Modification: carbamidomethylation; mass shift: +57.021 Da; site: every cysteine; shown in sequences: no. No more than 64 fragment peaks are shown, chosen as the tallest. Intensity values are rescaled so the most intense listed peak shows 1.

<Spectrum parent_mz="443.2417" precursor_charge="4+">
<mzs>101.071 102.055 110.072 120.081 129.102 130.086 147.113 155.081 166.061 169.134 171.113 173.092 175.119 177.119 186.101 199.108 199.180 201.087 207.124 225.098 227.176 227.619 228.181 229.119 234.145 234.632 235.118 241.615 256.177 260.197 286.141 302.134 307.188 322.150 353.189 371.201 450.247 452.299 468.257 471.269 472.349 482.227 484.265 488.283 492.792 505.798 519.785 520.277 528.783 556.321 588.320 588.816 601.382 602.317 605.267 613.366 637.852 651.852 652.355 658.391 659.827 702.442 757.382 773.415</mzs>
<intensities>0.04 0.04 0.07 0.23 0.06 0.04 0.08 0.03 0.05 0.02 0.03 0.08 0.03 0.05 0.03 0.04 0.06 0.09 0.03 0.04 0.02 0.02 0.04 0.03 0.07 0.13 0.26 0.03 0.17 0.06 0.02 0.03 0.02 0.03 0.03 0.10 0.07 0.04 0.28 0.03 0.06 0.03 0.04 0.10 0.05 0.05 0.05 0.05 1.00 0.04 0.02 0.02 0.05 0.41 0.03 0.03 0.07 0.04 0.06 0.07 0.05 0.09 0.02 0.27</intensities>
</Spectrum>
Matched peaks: y1 +K 147.11, y2 +S 234.15, y3 +H 371.20, y4 +P 468.26, y4++ 234.63, y11++ 659.83, b2 +RV 256.18, b3++ +P 177.12, b4 +V 452.30, b8++ 471.27, b9++ +D 528.78, b10++ +F 602.32, b11++ +V 651.85, y1-H2O 129.10, y1-NH3 130.09, y4-H2O 450.25, b2-NH3++ 120.08, a2 228.18, internal-VA 171.11, internal-PH-CO 207.12, internal-HS 225.10, internal-PH 235.12, internal-PHS 322.15, immonium H 110.07, b11++ iso1 652.36
Peptide call: RVPVAFRDDFVPHSK (99%)
Mods: none | Precursor mass error: +0.2 ppm | Explained intensity: 64% | Bond coverage: 10 of 14 | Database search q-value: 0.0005 | From protein: Thiol:disulfide interchange protein (C7S16_3149, A0AAW9D4P2) | Position in protein: 83-97 | Taxon: Burkholderia thailandensis | Precursor neutral mass: 1768.938 Da | Stretches of unproven order: R1-V2, A5-D8

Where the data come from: The study covers Homo sapiens and Burkholderia thailandensis. Click reaction with biotin-alkyne and streptavidin enrichment; short SDS-PAGE lane cut into 10 bands, in-gel trypsin digestion; nanoLC C18 coupled to Q Exactive, data-dependent top-15, label-free spectral counting. Recorded for this sample: extract: total lysate (input); fraction: gel band 9. The protease here was trypsin. These spectra were measured on Q Exactive.